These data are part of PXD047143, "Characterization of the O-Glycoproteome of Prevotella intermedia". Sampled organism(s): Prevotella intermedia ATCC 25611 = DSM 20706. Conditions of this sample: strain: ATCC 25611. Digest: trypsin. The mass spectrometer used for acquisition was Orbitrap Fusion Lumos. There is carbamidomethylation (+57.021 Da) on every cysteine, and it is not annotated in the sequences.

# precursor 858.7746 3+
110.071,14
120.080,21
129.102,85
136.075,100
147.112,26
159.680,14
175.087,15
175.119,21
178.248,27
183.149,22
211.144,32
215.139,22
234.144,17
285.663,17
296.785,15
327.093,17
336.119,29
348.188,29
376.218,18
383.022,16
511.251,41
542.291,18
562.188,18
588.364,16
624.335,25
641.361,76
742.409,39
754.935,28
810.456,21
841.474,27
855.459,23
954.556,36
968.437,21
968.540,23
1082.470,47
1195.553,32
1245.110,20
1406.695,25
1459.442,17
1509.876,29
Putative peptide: VKQAIEDALNSPLLNDNDIYNSK
Confidence: high
Modifications: none
Formula: C111H180N30O40
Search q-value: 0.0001
Protein: Cell division protein FtsZ (ftsZ, A0A1P8JI24)
Location: 242-264
Measured neutral mass: 2573.302 Da
Residues whose order the peaks leave open: V1-A8, N10-L13, D16-D18
Fragment annotation: 129.102 is y1-H2O | 136.075 is imm(Y) | 147.112 is y1 | 211.144 is b2-NH3 | 234.144 is y2 | 348.188 is y3 | 511.251 is y4 | 624.335 is y5 | 855.459 is b8 | 968.437 is y8 | 968.540 is b9 | 1082.470 is y9 | 1195.553 is y10